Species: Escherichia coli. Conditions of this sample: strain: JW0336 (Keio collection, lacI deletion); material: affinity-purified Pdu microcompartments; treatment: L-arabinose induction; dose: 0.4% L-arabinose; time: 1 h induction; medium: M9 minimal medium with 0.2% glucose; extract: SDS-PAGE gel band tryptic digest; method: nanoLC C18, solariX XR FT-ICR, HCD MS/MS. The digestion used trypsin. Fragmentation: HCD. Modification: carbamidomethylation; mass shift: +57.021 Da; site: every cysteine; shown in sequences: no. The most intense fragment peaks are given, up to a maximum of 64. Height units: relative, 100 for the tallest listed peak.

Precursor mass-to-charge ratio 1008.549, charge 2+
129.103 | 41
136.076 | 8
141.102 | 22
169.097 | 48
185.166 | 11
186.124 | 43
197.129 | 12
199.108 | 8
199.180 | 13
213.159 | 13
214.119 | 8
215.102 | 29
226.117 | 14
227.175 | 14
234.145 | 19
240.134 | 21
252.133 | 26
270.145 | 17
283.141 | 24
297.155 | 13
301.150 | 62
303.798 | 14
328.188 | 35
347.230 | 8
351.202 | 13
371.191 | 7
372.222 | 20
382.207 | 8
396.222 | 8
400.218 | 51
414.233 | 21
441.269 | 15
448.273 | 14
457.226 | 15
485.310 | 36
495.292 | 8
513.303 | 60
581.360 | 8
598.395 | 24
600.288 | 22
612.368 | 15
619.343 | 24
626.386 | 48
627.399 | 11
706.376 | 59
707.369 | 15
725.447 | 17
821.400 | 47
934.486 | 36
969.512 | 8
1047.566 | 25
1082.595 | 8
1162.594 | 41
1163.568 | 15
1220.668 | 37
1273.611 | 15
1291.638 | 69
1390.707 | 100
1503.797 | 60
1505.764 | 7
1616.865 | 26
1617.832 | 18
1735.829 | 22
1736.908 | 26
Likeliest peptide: GKDVLIVEDIIDSGNTLSK
Match probability: 0.99
PTMs: none; Share of listed intensity explained: 74%; Bonds covered: 15 of 18; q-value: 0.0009; Protein: Hypoxanthine phosphoribosyltransferase (hpt, P0A9M2); Position in protein: 92-110; Taxon: Escherichia coli; Measured neutral mass: 2015.083 Da; Stretches of unproven order: G1-K2, G14-N15, S18-K19
Identified fragments: 234.15 is y2; 347.23 is y3; 448.27 is y4; 619.34 is y6; 706.38 is y7; 821.40 is y8; 934.49 is y9; 1047.57 is y10; 1162.59 is y11; 1291.64 is y12; 1390.71 is y13; 1503.80 is y14; 1616.87 is y15; 186.12 is b2; 301.15 is b3; 400.22 is b4; 513.30 is b5; 626.39 is b6; 725.45 is b7; 129.10 is y1-H2O; 1273.61 is y12-H2O; 169.10 is b2-NH3; 283.14 is b3-H2O; 382.21 is b4-H2O; 495.29 is b5-H2O; 372.22 is a4; 485.31 is a5; 598.40 is a6; 185.17 is VL-CO internal; 199.18 is LI-CO internal; 213.16 is VL internal; 215.10 is DV internal; 227.18 is LI internal; 328.19 is DVL internal; 441.27 is DVLI internal; 457.23 is IVED internal